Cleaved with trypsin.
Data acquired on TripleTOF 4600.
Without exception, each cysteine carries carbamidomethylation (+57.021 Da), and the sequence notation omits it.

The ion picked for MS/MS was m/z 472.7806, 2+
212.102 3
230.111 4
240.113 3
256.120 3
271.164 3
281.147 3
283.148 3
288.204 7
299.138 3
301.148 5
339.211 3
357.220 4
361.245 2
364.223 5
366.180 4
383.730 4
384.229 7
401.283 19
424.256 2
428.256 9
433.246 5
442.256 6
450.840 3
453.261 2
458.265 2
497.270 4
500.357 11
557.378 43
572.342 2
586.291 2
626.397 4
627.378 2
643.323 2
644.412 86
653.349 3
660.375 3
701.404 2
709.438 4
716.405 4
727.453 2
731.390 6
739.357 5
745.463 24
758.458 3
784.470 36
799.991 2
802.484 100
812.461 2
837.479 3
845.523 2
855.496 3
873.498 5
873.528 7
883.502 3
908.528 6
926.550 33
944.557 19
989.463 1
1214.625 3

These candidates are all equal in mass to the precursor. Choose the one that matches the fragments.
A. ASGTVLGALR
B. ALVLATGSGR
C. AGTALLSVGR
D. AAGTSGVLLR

(D)
Number of matched b and y ions: 2 for A, 2 for B, 4 for C and 9 for D.

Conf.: confident, 99%
Peak annotations: 802.48 [y8] | 644.41 [y6] | 557.38 [y5] | 784.47 [y8-18] | 745.46 [y7] | 944.56 [precursor] | 401.28 [y3] | 500.36 [y4] | 428.26 [y9-18^2] | 288.20 [y2] | 873.53 [y9] | 301.15 [b4] | 364.22 [y7-18^2] | 626.40 [y6-18] | 855.50 [y9-18] | 727.45 [y7-18] | 627.38 [y6-17]